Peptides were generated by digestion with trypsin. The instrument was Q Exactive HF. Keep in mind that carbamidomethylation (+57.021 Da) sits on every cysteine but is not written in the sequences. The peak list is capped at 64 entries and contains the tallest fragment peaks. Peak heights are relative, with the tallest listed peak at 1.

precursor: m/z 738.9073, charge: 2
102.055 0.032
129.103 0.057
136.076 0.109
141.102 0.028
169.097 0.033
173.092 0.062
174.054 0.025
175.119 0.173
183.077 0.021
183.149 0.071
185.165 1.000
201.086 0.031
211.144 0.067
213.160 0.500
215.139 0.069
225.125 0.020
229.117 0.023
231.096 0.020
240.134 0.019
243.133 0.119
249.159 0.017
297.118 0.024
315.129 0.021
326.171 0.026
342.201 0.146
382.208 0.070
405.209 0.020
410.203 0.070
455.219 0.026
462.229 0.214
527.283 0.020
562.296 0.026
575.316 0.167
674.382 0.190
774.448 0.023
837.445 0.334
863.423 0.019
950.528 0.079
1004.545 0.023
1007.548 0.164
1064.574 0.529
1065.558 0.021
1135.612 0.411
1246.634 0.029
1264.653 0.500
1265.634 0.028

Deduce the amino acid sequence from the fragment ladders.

From precursor m/z 738.9073 and charge 2+, the neutral mass comes to 1475.800 Da.

The y ladder begins at 19.018 (water plus a proton) and is read from the C-terminus:
y1 175.119: +156.101 = R
y3 405.209: +230.090 = tentatively E + T, or M + V, order unknown
y4 462.229: +57.020 = G
y5 575.316: +113.087 = L/I
y6 674.382: +99.066 = V
y7 837.445: +163.063 = Y
y8 950.528: +113.083 = L/I
y9 1007.548: +57.020 = G
y10 1064.574: +57.026 = G
y11 1135.612: +71.038 = A
y12 1264.653: +129.041 = E
How far from the last y ion to MH+? 212.15 = tentatively L/I + V, order unknown

In the b series, reading runs from the N-terminus and begins at a proton (1.007):
b2 213.160: +212.153 = tentatively L/I + V, order unknown
b3 342.201: +129.041 = E
b(n) 527.283: +185.082 = tentatively A + N, or G + Q, order unknown

The steps fix <gap 212.153>EAGGLYVLG<gap 230.090>R, where a mass stands for residues that they leave open. I and L are not distinguished.

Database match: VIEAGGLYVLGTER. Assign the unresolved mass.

Gap 212.153 -> VI (212.152)
Gap 230.090 -> TE (230.090)
The whole peptide comes to 1475.798 Da, against 1475.800 measured.

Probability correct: 0.99
Interpreted peaks: a(2) = 185.17, y(10) = 1064.57, b(2) = 213.16, y(12) = 1264.65, y(11) = 1135.61, y(7) = 837.45, y(4) = 462.23, y(6) = 674.38, y(1) = 175.12, y(5) = 575.32, y(9) = 1007.55, b(3) = 342.20, internal IE = 243.13, immonium Y = 136.08, y(8) = 950.53, internal IE-28 = 215.14, internal EA-28 = 173.09, immonium E = 102.06, internal EA = 201.09, y(12)-18 = 1246.63, internal EAGG = 315.13, internal EA-18 = 183.08, b(6) = 527.28, internal IE-18 = 225.13, y(3) = 405.21, internal TE = 231.10